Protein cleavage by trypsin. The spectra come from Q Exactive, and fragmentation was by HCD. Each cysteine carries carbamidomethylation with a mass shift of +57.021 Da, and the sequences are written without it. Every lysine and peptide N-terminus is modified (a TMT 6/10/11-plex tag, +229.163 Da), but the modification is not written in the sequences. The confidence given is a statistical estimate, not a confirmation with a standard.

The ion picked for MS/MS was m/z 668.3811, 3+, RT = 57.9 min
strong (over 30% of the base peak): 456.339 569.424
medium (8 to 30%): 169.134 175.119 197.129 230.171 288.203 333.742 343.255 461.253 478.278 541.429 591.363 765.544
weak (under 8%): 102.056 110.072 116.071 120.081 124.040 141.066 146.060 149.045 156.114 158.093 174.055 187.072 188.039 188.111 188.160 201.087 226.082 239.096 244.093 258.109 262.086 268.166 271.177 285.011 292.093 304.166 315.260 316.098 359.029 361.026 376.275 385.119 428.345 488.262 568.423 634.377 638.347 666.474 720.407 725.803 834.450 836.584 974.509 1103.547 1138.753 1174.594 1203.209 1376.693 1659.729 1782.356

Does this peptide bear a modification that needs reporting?
Yes. Present: oxidation on M9 and oxidation to kynurenine on W13.

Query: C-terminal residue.
Arginine, written R.

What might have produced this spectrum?
LLIPVAEGM[Oxidation]NEIW[Trp->Kynurenin]LR (good, 90%)

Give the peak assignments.
E immonium (102.056) | y1-NH3 (158.093) | int. PV-CO (169.134) | y1 (175.119) | int. EG (187.072) | int. PV (197.129) | int. AE (201.087) | int. NE-H2O (226.082) | whole tag (230.171) | int. NE (244.093) | int. AEG (258.109) | int. M[Oxidation]N (262.086) | int. PVA (268.166) | y2-NH3 (271.177) | y2 (288.203) | int. IW[Trp->Kynurenin] (304.166) | a1 (315.260) | b1 (343.255) | a2 (428.345) | b2 (456.339) | y3-NH3 (461.253) | y3 (478.278) | a3 (541.429) | b3 (569.424) | y4 (591.363) | b4 (666.474) | y5 (720.407) | b5 (765.544) | y6 (834.450) | b6 (836.584) | y8-CH4SO (974.509) | y9-CH4SO (1103.547) | y10-CH4SO (1174.594)

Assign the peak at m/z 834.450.
The m/z 834.450 peak is y6, meaning the last 6 residues (NEIWLR), charge 1+.

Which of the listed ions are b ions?
b1, b2, b3, b4, b5 and b6.

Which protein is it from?
Fermitin family homolog 2 (Fermt2, Q8CIB5), residues 443 to 457.